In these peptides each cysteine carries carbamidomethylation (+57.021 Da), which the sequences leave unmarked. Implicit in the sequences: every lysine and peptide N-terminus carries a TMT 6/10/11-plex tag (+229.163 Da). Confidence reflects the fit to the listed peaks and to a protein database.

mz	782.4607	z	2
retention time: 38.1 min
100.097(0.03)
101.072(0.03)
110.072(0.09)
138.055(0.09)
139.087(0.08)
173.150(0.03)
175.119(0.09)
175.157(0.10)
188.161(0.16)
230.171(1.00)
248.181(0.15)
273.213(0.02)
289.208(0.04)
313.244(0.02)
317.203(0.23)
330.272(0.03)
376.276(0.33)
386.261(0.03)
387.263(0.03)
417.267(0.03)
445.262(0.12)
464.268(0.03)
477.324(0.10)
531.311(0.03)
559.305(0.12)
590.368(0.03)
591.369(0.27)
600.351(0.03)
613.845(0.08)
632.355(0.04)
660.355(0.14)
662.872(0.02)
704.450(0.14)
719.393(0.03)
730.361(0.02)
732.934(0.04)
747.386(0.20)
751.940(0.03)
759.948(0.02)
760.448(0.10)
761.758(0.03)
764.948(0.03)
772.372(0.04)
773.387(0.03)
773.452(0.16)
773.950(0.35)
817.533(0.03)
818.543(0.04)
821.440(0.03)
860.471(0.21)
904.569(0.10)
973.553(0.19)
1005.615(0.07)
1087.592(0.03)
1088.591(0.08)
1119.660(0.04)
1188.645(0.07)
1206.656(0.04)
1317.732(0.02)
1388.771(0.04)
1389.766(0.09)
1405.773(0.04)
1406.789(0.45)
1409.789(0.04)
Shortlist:
* SQNTSLLNTK [70%]
* SQNTSLINTK [25%]
These differ only by I and L, which have the same mass.
Precursor neutral mass: 1562.907 Da
Ion assignments for the first candidate:
100.097(0.03) = none
101.072(0.03) = imm(Q)
110.072(0.09) = none
138.055(0.09) = none
139.087(0.08) = none
173.150(0.03) = none
175.119(0.09) = none
175.157(0.10) = none
188.161(0.16) = none
230.171(1.00) = whole tag
248.181(0.15) = none
273.213(0.02) = none
289.208(0.04) = a1
313.244(0.02) = none
317.203(0.23) = b1
330.272(0.03) = none
376.276(0.33) = y1
386.261(0.03) = none
387.263(0.03) = none
417.267(0.03) = a2
445.262(0.12) = b2
464.268(0.03) = none
477.324(0.10) = y2
531.311(0.03) = a3
559.305(0.12) = b3
590.368(0.03) = none
591.369(0.27) = y3
600.351(0.03) = none
613.845(0.08) = none
632.355(0.04) = a4
660.355(0.14) = b4
662.872(0.02) = none
704.450(0.14) = y4
719.393(0.03) = a5
730.361(0.02) = b5-NH3
732.934(0.04) = none
747.386(0.20) = b5
751.940(0.03) = none
759.948(0.02) = none
760.448(0.10) = none
761.758(0.03) = none
764.948(0.03) = none
772.372(0.04) = none
773.387(0.03) = none
773.452(0.16) = parent-H2O^2
773.950(0.35) = parent-NH3^2
817.533(0.03) = y5
818.543(0.04) = none
821.440(0.03) = none
860.471(0.21) = b6
904.569(0.10) = y6
973.553(0.19) = b7
1005.615(0.07) = y7
1087.592(0.03) = b8
1088.591(0.08) = none
1119.660(0.04) = y8
1188.645(0.07) = b9
1206.656(0.04) = none
1317.732(0.02) = none
1388.771(0.04) = none
1389.766(0.09) = none
1405.773(0.04) = none
1406.789(0.45) = none
1409.789(0.04) = none

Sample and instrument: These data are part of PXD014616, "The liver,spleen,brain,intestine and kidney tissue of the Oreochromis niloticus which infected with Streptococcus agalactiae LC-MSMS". Derived from Oreochromis niloticus niloticus. Recorded for this sample: fraction: 5. Protease for the digest: trypsin. The measurements used Q Exactive as the mass spectrometer and HCD for fragmentation.